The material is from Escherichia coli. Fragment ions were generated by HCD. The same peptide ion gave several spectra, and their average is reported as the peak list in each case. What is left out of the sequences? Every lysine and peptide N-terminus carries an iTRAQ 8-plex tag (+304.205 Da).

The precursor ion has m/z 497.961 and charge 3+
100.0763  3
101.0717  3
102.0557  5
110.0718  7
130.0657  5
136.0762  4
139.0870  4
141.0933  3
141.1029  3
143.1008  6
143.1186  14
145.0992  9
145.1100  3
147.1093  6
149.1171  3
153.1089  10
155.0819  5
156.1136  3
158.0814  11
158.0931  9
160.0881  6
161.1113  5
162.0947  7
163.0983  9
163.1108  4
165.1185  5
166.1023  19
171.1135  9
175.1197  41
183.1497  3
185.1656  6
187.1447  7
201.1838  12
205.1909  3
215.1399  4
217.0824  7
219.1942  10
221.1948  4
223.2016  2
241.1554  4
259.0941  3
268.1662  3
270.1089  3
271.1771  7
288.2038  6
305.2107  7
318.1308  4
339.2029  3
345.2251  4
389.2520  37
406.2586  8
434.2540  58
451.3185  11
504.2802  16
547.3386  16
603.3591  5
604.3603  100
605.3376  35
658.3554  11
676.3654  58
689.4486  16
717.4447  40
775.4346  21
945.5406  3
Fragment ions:
175.1197	y1
288.2038	y2
389.2520	y3
504.2802	y4
676.3654	y6
775.4346	y7
945.5406	y9
434.2540	b1
547.3386	b2
604.3603	b3
717.4447	b4
158.0931	y1-NH3
271.1771	y2-NH3
658.3554	y6-H2O
406.2586	a1
689.4486	a4
143.1186	internal LG-CO
171.1135	internal LG
187.1447	internal TL-CO
215.1399	internal TL
217.0824	internal TD
318.1308	internal TDT
102.0557	E immonium
305.2107	whole tag
Possible identities:
#1 ELGLVATDTLR	confident, 99%
Calculated monoisotopic mass: 1490.8611 Da; Backbone bonds with an ion: 9 of 10; Source protein: 4-hydroxy-tetrahydrodipicolinate synthase (dapA, P0A6L2); Organism: Escherichia coli; Order not fixed by the main ion series: A6-T7